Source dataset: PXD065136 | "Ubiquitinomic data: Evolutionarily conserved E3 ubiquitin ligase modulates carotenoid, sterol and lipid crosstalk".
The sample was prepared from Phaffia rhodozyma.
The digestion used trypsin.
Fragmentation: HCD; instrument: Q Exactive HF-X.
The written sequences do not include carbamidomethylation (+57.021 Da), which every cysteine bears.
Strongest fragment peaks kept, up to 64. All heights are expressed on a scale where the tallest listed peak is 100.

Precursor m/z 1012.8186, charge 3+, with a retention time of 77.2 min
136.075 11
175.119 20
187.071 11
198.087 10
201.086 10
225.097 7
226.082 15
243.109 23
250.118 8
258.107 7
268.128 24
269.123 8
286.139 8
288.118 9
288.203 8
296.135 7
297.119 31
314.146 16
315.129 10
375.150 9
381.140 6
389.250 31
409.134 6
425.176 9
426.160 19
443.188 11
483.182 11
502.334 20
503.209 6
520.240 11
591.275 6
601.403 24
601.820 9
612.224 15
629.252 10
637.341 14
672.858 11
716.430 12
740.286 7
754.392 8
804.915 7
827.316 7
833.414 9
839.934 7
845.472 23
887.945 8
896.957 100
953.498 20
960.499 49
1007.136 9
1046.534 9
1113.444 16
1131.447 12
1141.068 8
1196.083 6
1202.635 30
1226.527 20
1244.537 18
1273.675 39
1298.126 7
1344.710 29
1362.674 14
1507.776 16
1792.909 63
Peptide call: QNAEGEQSTGEIPSTYAAK[GG]DEDVITLR (confidence 0.99)
Calculated monoisotopic mass: 3035.4320 Da
Precursor error: +0.7 ppm
Matched intensity: 91%
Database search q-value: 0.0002
Protein match: Mitochondrial substrate/solute carrier (A0A0F7SQU8)
Protein positions: 242-268
Organism: Phaffia rhodozyma
Stretches of unproven order: Q1-N2, G5-E6, Q7-T9, G10-E11, P13-S14
Peaks accounted for:
imm Y: 136.075
y1: 175.119
internal-EG: 187.071
internal-AE: 201.086
b2-H2O: 225.097
b2-NH3: 226.082
b2: 243.109
internal-EQ: 258.107
internal-PST-H2O: 268.128
internal-PST: 286.139
internal-TGE: 288.118
y2: 288.203
b3-H2O: 296.135
b3-NH3: 297.119
b3: 314.146
internal-NAE: 315.129
internal-STGE: 375.150
y3: 389.250
b4-H2O: 425.176
b4-NH3: 426.160
b4: 443.188
b5-NH3: 483.182
y4: 502.334
internal-PSTYA: 520.240
internal-PSTYAA: 591.275
y5: 601.403
y9²⁺: 601.820
b6-NH3: 612.224
b6: 629.252
y10²⁺: 637.341
y11²⁺: 672.858
y6: 716.430
b7-NH3: 740.286
y12²⁺: 754.392
y13²⁺: 804.915
b8-NH3: 827.316
y7: 845.472
y15-H2O²⁺: 887.945
y15²⁺: 896.957
y16²⁺: 953.498
y8: 960.499
precursor-NH3³⁺: 1007.136
y18²⁺: 1046.534
b11-H2O: 1113.444
b11: 1131.447
y21-NH3²⁺: 1196.083
y9: 1202.635
b12-H2O: 1226.527
b12: 1244.537
y10: 1273.675
y11: 1344.710
y12: 1507.776
y15: 1792.909